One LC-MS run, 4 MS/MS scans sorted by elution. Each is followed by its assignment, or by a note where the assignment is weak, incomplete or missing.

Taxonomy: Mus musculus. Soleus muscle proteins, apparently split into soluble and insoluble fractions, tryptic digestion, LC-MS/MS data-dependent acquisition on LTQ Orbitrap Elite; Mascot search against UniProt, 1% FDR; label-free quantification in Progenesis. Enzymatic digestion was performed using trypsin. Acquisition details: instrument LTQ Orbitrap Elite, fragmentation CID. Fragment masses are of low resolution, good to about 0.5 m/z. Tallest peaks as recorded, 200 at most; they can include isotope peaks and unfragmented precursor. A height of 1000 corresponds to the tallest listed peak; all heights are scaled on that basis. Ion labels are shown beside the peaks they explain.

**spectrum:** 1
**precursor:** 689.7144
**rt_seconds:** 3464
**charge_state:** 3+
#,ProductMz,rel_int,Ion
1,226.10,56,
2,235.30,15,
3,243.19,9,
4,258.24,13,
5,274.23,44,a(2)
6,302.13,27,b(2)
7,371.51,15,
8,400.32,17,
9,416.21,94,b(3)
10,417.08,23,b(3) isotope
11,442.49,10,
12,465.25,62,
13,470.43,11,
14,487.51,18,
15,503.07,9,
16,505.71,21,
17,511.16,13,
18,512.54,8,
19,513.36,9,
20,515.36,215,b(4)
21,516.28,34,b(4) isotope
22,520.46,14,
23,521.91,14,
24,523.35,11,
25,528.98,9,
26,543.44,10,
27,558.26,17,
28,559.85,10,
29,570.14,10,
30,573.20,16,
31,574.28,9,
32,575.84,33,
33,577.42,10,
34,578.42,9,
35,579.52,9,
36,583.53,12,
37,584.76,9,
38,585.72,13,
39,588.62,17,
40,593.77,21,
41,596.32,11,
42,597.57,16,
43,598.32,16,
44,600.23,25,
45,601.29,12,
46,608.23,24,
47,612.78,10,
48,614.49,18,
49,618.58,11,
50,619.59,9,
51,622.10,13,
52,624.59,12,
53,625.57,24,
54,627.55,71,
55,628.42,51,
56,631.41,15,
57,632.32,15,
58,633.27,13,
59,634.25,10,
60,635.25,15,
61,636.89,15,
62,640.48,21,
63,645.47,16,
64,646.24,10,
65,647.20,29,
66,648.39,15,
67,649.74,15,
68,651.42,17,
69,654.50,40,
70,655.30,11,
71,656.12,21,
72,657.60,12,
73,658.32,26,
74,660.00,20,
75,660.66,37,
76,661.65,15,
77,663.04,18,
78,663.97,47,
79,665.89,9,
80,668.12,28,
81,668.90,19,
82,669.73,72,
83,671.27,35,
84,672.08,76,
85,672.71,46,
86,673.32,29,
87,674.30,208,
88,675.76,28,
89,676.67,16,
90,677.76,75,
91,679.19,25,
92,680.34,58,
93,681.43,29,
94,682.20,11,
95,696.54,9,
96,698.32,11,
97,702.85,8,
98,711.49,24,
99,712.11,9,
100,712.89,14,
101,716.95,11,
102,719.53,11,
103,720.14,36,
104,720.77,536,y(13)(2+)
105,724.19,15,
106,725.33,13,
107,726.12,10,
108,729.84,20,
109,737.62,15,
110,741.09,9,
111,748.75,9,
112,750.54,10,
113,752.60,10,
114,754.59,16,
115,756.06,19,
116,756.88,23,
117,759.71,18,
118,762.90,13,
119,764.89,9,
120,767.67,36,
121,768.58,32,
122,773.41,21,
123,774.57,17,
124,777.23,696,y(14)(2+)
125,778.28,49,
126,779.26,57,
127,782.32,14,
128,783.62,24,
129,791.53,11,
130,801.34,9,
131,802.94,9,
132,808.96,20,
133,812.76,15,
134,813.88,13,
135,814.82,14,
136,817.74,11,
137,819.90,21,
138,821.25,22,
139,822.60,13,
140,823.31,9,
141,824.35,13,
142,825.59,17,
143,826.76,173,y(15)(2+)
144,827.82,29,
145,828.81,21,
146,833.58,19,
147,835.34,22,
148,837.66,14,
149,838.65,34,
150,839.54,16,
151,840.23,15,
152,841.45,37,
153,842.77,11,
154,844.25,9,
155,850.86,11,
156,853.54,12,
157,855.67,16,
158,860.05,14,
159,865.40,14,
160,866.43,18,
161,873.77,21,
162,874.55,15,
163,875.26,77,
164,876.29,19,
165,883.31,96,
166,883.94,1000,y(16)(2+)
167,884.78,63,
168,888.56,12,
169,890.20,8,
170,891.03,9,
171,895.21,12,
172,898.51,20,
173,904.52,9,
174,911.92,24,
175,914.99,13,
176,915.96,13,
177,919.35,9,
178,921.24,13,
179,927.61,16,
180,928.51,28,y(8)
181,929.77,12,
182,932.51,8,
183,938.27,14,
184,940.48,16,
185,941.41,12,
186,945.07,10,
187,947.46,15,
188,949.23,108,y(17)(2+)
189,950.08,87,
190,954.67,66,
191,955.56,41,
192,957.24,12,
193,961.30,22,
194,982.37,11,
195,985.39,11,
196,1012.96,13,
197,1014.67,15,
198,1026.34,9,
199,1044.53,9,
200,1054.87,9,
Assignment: (+57.02)-IMNVIGEPIDERGPIKTK (prob. 0.85) or none of these (prob. 0.15)

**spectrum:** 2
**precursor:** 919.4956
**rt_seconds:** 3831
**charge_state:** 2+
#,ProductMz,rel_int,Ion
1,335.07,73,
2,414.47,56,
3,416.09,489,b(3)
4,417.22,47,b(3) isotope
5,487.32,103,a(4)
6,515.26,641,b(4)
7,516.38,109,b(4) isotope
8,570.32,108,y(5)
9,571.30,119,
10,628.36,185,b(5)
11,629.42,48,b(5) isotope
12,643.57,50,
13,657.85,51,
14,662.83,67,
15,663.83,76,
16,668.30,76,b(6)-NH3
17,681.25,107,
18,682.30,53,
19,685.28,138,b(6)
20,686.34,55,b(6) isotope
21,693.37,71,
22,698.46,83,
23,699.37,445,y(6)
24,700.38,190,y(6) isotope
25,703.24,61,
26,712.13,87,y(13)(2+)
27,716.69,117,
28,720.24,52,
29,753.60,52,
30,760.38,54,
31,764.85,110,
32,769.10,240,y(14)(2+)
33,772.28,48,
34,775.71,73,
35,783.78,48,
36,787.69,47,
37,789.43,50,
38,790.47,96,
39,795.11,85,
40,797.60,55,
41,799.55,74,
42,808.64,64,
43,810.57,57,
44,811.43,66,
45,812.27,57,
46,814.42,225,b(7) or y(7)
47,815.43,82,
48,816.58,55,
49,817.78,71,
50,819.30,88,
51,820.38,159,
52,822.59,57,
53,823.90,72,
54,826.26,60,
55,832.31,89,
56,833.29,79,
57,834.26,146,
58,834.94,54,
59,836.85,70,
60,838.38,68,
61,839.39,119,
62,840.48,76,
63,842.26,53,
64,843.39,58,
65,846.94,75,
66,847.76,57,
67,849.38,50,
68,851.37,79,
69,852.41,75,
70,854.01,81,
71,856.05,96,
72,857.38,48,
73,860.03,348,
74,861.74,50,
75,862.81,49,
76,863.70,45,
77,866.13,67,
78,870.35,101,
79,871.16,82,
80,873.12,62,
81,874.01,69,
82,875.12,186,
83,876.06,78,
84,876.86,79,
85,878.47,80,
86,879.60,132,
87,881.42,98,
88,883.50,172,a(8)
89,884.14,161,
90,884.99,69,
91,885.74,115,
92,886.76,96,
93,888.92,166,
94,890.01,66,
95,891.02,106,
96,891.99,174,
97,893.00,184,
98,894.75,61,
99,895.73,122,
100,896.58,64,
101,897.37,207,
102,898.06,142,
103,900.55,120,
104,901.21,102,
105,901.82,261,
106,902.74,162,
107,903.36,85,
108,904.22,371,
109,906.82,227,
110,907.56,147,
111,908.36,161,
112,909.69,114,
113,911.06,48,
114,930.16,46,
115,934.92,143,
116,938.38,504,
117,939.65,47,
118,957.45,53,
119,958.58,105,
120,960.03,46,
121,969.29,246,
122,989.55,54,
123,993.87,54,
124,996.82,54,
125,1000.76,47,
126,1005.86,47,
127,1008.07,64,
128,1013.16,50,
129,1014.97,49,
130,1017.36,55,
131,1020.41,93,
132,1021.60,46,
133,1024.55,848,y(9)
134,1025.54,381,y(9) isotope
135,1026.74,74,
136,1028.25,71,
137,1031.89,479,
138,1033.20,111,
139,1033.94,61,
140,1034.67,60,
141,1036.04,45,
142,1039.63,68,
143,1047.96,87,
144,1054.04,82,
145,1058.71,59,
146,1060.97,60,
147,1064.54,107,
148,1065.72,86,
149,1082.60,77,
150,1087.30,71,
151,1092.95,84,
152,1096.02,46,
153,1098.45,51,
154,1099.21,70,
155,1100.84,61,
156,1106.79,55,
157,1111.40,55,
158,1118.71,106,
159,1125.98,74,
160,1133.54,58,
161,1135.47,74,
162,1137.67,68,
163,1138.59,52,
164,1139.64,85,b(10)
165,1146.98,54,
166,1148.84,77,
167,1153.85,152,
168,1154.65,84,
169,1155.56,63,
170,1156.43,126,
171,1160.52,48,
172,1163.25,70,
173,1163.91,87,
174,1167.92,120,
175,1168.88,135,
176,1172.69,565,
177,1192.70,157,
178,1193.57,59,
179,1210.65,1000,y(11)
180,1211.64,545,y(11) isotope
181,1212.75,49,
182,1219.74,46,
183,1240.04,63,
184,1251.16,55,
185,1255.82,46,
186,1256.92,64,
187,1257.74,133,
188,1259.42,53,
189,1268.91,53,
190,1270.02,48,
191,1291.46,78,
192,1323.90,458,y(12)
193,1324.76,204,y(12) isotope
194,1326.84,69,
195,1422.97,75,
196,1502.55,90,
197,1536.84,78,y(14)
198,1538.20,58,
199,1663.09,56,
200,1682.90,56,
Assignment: (+57.02)-IMNVIGEPIDERGPIK (prob. 0.90)

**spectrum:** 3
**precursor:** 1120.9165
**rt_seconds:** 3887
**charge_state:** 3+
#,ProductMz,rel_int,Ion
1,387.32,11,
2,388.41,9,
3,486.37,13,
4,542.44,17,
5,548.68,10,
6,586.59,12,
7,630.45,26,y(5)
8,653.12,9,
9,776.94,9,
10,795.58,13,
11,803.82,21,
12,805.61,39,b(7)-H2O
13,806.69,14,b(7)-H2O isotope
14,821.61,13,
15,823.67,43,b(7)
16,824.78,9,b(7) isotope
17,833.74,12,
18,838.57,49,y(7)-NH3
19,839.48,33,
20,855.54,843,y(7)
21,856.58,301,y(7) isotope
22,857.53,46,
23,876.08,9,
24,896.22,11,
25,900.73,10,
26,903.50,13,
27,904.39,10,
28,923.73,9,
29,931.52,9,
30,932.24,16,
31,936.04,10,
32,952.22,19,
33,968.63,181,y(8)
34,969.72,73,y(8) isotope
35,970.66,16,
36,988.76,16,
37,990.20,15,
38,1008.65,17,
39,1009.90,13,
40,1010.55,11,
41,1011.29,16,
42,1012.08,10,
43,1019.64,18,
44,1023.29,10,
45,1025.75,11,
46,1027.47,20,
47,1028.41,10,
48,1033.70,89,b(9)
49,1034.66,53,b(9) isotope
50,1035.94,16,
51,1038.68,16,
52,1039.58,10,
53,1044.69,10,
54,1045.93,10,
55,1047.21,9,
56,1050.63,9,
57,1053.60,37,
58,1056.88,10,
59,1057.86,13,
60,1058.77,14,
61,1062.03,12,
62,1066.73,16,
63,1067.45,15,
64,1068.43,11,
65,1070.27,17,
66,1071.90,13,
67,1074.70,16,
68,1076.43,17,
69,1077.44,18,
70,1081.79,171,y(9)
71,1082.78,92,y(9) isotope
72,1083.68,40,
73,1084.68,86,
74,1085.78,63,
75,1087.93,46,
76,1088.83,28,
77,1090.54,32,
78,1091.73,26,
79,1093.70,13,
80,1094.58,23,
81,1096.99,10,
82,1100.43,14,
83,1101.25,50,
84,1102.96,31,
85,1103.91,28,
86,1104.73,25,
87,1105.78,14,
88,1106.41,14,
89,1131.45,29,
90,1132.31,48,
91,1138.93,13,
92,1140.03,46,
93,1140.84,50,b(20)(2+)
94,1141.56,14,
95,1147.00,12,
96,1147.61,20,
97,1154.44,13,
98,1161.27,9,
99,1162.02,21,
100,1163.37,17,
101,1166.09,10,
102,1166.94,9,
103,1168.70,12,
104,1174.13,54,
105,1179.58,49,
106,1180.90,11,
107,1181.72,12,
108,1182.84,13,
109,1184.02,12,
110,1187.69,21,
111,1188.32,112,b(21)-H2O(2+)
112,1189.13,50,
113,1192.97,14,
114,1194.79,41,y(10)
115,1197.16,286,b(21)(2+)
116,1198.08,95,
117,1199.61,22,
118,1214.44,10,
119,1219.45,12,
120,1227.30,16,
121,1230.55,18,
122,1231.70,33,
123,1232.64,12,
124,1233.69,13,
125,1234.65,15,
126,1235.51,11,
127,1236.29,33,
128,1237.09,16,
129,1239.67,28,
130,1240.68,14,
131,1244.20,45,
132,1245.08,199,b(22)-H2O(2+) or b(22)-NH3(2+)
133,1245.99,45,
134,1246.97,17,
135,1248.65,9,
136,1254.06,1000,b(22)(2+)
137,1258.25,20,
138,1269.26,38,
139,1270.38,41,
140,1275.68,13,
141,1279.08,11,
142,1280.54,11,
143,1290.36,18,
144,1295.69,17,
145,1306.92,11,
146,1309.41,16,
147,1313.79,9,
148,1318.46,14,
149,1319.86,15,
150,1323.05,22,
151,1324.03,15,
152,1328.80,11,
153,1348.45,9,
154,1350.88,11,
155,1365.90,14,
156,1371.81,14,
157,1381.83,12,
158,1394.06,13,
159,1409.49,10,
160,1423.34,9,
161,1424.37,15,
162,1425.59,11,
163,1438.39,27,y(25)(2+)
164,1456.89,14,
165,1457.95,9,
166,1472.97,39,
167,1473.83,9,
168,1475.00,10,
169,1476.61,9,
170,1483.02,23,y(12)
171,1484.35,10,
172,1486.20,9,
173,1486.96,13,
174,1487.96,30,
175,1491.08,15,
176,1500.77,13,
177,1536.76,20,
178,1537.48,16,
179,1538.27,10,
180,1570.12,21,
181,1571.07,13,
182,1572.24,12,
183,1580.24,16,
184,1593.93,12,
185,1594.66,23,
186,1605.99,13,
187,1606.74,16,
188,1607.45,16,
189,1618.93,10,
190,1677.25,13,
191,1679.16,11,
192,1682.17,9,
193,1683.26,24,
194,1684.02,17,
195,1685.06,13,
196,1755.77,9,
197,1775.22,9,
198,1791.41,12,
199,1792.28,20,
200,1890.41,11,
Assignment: VIC(+57.02)ILSHPIKN(+0.98)TNDANSC(+57.02)QIIIPQNQVNR (prob. 0.45) or VIC(+57.02)ILSHPIKNTN(+0.98)DANSC(+57.02)QIIIPQNQVNR (prob. 0.35) or none of these (prob. 0.20)
The peaks do not settle the modification site.

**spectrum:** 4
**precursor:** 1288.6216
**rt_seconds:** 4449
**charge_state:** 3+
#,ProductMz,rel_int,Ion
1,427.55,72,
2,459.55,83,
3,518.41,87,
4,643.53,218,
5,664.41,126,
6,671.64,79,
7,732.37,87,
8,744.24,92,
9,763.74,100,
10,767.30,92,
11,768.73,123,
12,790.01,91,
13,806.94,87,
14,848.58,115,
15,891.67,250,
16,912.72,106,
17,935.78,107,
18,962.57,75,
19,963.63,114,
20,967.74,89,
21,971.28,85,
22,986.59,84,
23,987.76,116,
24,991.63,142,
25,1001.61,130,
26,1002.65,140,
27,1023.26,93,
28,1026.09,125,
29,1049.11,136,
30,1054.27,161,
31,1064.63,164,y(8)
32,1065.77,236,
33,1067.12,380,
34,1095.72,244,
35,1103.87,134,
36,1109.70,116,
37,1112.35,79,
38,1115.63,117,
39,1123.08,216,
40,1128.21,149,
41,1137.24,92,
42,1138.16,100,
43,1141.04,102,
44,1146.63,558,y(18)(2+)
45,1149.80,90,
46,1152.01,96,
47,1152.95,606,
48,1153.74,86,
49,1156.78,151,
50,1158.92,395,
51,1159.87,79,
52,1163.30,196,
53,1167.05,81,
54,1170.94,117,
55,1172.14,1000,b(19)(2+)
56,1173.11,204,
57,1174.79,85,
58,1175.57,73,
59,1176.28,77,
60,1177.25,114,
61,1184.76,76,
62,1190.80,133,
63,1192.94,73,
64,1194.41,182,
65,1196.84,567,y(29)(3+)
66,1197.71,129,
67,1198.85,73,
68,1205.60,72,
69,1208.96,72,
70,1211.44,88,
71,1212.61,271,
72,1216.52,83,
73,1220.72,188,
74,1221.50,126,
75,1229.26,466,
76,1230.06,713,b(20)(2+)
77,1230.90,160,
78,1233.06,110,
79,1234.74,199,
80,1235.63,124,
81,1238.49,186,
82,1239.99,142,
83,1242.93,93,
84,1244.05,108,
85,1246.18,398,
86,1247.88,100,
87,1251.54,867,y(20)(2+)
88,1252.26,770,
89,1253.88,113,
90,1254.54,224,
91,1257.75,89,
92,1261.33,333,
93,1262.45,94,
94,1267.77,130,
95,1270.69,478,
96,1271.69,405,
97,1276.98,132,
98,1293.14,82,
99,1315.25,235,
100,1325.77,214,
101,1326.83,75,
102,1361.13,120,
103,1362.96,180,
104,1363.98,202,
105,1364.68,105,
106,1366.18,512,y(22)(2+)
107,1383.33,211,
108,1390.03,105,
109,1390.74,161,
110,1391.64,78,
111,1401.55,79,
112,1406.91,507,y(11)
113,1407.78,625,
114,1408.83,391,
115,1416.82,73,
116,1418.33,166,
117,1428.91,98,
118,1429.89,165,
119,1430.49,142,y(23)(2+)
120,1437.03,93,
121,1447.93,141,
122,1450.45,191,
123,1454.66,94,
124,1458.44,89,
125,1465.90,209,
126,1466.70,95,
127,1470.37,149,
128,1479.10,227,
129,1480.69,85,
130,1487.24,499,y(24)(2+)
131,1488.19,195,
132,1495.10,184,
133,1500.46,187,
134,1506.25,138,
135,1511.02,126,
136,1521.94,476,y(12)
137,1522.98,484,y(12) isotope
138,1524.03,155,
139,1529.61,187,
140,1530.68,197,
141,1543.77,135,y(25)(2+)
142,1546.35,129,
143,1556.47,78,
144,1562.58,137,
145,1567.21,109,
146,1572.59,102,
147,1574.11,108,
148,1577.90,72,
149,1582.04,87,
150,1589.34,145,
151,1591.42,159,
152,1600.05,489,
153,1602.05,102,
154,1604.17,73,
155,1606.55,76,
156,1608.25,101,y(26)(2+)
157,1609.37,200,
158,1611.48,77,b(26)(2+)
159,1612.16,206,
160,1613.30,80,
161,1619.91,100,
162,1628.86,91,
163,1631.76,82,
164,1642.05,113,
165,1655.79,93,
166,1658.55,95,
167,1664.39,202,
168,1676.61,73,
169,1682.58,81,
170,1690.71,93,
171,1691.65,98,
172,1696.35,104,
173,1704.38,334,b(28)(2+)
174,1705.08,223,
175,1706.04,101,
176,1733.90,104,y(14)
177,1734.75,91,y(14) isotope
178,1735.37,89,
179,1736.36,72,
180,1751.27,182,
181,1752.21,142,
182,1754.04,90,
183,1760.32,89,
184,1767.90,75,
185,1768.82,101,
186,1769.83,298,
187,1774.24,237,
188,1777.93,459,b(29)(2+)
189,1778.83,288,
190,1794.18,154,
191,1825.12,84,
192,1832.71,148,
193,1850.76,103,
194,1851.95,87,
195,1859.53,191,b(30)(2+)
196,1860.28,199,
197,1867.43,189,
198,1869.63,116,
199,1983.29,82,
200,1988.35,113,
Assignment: YIDQEELNKTKPIWTRN(+0.98)PDDITQEEYGEFYK (prob. 0.60) or YIDQEELNKTKPIWTRNPDDITQ(+0.98)EEYGEFYK (prob. 0.25) or none of these (prob. 0.15)
The peaks do not settle the modification site.